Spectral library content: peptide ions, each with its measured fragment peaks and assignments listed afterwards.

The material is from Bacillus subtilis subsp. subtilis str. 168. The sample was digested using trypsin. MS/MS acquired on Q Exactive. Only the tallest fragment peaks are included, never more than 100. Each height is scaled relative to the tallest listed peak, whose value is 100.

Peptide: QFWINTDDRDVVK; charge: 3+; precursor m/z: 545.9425
(101.072, 4) [a1];
(102.893, 4);
(110.072, 5);
(120.081, 21) [imm(F)];
(127.051, 5);
(129.066, 11);
(129.103, 30) [y1-H2O];
(130.086, 35) [y1-NH3];
(136.076, 6);
(147.113, 50) [y1];
(159.079, 4);
(159.092, 80) [imm(W)];
(173.128, 23) [y3²⁺];
(183.114, 5);
(185.165, 100);
(186.091, 9);
(187.086, 7);
(192.068, 7);
(201.123, 14);
(202.083, 8);
(210.558, 30);
(213.159, 36);
(224.041, 14);
(226.156, 6);
(228.134, 12);
(230.129, 11);
(231.113, 34);
(244.166, 51);
(246.181, 7) [y2];
(248.139, 14) [a2];
(255.148, 6);
(258.122, 14) [b2-H2O];
(272.176, 17);
(275.585, 5);
(305.264, 6);
(366.208, 10) [y6²⁺];
(383.150, 5);
(444.203, 6) [b3-H2O];
(506.256, 7);
(529.222, 5);
(531.263, 19) [y9²⁺];
(533.330, 7);
(533.839, 6);
(540.275, 9) [p-NH3³⁺];
(571.287, 6);
(583.861, 11);
(659.347, 10);
(676.377, 9);
(684.396, 27);
(705.800, 5);
(770.367, 10);
(824.516, 9);
(880.438, 14);
(947.490, 5) [y8];
(1036.666, 6);
(1061.524, 9) [y9];
(1124.635, 10);
(1174.604, 27) [y10];
(1253.752, 19);
(1273.558, 29) [b10-H2O];
(1360.688, 18) [y11]
Confidence: very strong, 99%

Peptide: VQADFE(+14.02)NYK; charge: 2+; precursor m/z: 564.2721
(101.071, 9) [imm(Q)];
(102.055, 23);
(104.018, 5);
(110.072, 19);
(116.071, 10);
(117.103, 82);
(120.081, 67) [imm(F)];
(129.066, 7);
(129.102, 33) [y1-H2O];
(130.086, 13) [y1-NH3];
(131.118, 42);
(132.180, 4);
(134.060, 7);
(136.076, 13) [imm(Y)];
(138.091, 8);
(145.097, 5);
(147.113, 30) [y1];
(152.071, 8);
(155.082, 5);
(157.134, 5);
(159.077, 5);
(159.112, 6);
(172.108, 8);
(175.120, 23);
(181.061, 9);
(185.128, 6);
(185.167, 4);
(194.082, 13);
(197.130, 10);
(201.124, 6);
(204.135, 7);
(208.096, 11);
(211.108, 41) [b2-NH3];
(211.953, 16);
(213.160, 5);
(215.139, 15);
(216.098, 25);
(225.123, 15);
(226.083, 19);
(226.122, 5);
(228.135, 81) [b2];
(229.117, 6);
(233.166, 5);
(242.150, 22);
(244.093, 53);
(246.146, 11);
(281.149, 94);
(301.139, 5);
(309.145, 29);
(310.180, 11) [y2];
(321.160, 24);
(334.141, 7) [internal-ADF];
(338.100, 6);
(347.482, 4);
(355.122, 10);
(355.167, 5);
(357.177, 13);
(403.231, 22);
(405.180, 10) [internal-FE(+14.02)N];
(407.194, 8) [y3-NH3];
(418.265, 6);
(423.184, 5);
(424.219, 26) [y3];
(477.202, 6) [internal-ADFE(+14.02)];
(516.313, 28);
(547.267, 5);
(567.280, 18) [y4];
(615.388, 6);
(633.317, 11);
(634.318, 16);
(657.263, 7);
(674.327, 6);
(675.322, 20);
(683.014, 5);
(704.354, 28);
(714.344, 20) [y5];
(759.436, 24);
(771.357, 5);
(788.412, 12);
(818.435, 18);
(829.365, 14) [y6];
(888.475, 15);
(900.410, 100) [y7];
(944.427, 10);
(1011.451, 20) [y8-NH3];
(1056.820, 5);
(1091.499, 12)
Confidence: strong, 90%

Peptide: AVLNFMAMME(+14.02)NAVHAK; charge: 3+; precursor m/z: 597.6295
(104.053, 14) [imm(M)];
(110.071, 6) [imm(H)];
(112.095, 5);
(120.081, 22) [imm(F)];
(138.867, 5);
(143.118, 100) [a2];
(147.113, 5) [y1];
(153.309, 5);
(171.113, 30) [b2];
(175.091, 11);
(187.144, 34);
(203.118, 6);
(209.104, 7) [internal-HA];
(215.140, 8);
(218.149, 8) [y2];
(224.042, 5);
(228.135, 32) [internal-LN];
(251.120, 8);
(262.118, 5) [internal-NF];
(265.117, 6);
(296.028, 7);
(324.249, 5);
(333.533, 5);
(334.125, 6) [internal-MAM];
(355.210, 20) [y3];
(375.204, 7) [internal-LNF];
(393.160, 6) [internal-NFM];
(484.573, 5);
(496.803, 5);
(575.954, 5);
(617.132, 5);
(639.362, 16) [y6];
(782.410, 10) [y7];
(913.453, 8) [y8];
(979.553, 7);
(1044.469, 5);
(1115.525, 16) [y10]
Confidence: strong, 90%